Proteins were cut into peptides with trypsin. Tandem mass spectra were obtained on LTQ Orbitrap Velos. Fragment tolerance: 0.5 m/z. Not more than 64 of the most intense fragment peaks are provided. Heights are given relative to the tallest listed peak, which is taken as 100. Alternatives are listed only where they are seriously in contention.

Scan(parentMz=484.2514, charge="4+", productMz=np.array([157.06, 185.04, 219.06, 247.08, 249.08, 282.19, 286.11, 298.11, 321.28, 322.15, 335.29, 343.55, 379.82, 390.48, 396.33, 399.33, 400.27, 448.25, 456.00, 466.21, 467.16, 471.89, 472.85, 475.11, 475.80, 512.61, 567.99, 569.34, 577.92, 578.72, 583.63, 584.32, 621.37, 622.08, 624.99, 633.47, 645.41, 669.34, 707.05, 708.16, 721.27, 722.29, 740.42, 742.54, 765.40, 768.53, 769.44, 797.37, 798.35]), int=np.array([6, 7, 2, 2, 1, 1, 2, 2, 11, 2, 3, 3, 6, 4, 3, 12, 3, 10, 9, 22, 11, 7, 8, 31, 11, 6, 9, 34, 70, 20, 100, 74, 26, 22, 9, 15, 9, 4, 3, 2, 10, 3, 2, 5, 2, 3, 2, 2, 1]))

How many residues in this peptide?
16 residues in total.

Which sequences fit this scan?
ALEHAFQLEHIMDLTR[+10.0083]
Reliability: firm, 99%

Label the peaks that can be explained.
157.06 a2, 335.29 b6(2+), 399.33 y3, 400.27 y3 13C, 448.25 y7(2+), 456.00 b8(2+), 569.34 y9(2+), 584.32 y14(3+) or b15(3+), 622.08 y15(3+), 633.47 y10(2+), 645.41 y5 or b11(2+), 669.34 b6, 707.05 y11(2+), 740.42 y6-H2O, 742.54 y12(2+), 768.53 b13(2+), 797.37 b7, 798.35 b7 13C

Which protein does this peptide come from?
Cytoplasmic dynein 1 heavy chain 1 (DYNC1H1, Q14204), residues 2436 to 2451.